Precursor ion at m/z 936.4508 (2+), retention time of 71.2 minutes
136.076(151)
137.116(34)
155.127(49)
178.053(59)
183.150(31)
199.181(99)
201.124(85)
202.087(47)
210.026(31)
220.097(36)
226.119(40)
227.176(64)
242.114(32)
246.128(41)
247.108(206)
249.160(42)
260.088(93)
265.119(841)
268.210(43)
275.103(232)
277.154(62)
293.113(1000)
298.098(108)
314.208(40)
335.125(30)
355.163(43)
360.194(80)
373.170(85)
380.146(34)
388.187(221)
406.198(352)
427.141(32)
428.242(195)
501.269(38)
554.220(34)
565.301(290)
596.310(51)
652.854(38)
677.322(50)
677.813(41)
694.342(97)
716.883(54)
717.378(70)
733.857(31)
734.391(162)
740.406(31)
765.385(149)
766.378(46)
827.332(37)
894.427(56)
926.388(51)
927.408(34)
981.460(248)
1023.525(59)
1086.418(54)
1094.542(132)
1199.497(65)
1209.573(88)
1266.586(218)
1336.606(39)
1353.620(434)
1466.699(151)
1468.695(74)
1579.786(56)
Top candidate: EYLLSGDISEAEHC[Carbamidomethyl]LK[Label:13C(6)15N(2)] - firm
Molecular formula: C74[13C]6H126N18[15N]2O29S
Calculated monoisotopic mass: 1870.8862 Da
Intensity explained: 79%
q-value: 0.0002
Protein: Programmed cell death protein 4 (PDCD4, Q53EL6)
Residues the ladder does not order: E1-Y2
Annotation:
- immonium Y, 136.076
- y1-H2O, 137.116
- y1, 155.127
- int LL-CO, 199.181
- int LS, 201.124
- int LL, 227.176
- int YL-CO, 249.160
- int SGD, 260.088
- a2, 265.119
- y2, 268.210
- b2-H2O, 275.103
- int YL, 277.154
- b2, 293.113
- int HC[Carbamidomethyl], 298.098
- int LLS, 314.208
- int LSGD, 373.170
- b3-H2O, 388.187
- b3, 406.198
- int EHC[Carbamidomethyl], 427.141
- y3, 428.242
- b4-H2O, 501.269
- y4, 565.301
- y12++, 677.322
- y5, 694.342
- y13++, 733.857
- y6, 765.385
- y7, 894.427
- y8, 981.460
- y9, 1094.542
- y10, 1209.573
- y11, 1266.586
- y12-NH3, 1336.606
- y12, 1353.620
- y13, 1466.699
- y14, 1579.786

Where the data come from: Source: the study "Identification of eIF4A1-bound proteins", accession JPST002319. The sample is from Homo sapiens. SILAC labelling (light naive, heavy SBP-eIF4A1); streptavidin pulldown from lysates; pulldowns pooled; LC-MS/MS on Q Exactive. Conditions of this sample: strain: HEK293; material: cells; extract: streptavidin pulldown; silac mix: light naive cells vs heavy SBP-tagged eIF4A1-expressing cells. Peptides were generated by digestion with trypsin. Instrument: Q Exactive.